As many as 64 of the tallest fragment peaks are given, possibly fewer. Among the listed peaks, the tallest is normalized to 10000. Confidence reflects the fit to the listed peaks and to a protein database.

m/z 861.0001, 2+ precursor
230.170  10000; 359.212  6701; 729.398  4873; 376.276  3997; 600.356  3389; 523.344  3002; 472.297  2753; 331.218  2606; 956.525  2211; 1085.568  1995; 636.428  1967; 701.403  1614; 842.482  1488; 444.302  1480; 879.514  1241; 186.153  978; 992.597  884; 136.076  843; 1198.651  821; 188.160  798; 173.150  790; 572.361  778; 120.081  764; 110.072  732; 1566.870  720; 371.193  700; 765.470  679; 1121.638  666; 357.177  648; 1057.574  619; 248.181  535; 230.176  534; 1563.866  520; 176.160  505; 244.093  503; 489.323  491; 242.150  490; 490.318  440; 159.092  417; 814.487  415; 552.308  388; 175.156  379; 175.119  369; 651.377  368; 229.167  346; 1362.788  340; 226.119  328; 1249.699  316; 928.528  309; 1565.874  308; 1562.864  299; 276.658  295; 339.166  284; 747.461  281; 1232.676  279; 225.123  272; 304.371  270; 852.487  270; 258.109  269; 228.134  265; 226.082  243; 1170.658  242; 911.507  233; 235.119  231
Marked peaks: intact tag at 230.170 | b1 at 359.212 | b4 at 729.398 | y1 at 376.276 | b3 at 600.356 | y2 at 523.344 | b2 at 472.297 | a1 at 331.218 | b6 at 956.525 | b7 at 1085.568 | y3 at 636.428 | a4 at 701.403 | b5 at 842.482 | a2 at 444.302 | y5 at 879.514 | y6 at 992.597 | b8 at 1198.651 | a3 at 572.361 | imm F at 120.081 | int LQE at 371.193 | y4 at 765.470 | y7 at 1121.638 | int ELN at 357.177 | a7 at 1057.574 | int NE at 244.093 | int LQ at 242.150 | a5 at 814.487 | y9 at 1362.788 | y8 at 1249.699 | a6 at 928.528 | int ELN-H2O at 339.166 | y4-H2O at 747.461 | y8-NH3 at 1232.676 | precursor-NH3++ at 852.487 | int QE at 258.109 | int LN at 228.134 | int NE-H2O at 226.082 | a8 at 1170.658
Proposed peptide: [TMT6plex]-ELQELNELFK[TMT6plex]
Confidence: very strong
Modified residues: a TMT 6/10/11-plex tag on the N-terminus and a TMT 6/10/11-plex tag on K10
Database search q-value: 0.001
Protein match: Zinc finger CCCH domain-containing protein 15 (ZC3H15, Q8WU90)
Location: 77-86
Species: Homo sapiens
Residues the ladder does not order: none

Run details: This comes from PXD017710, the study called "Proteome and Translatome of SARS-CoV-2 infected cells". The sample was obtained from Homo sapiens. Sample details: run type: fraction series; material: cells; fraction: 4. Protease used: trypsin. Spectra were acquired by HCD fragmentation; the instrument was Q Exactive HF.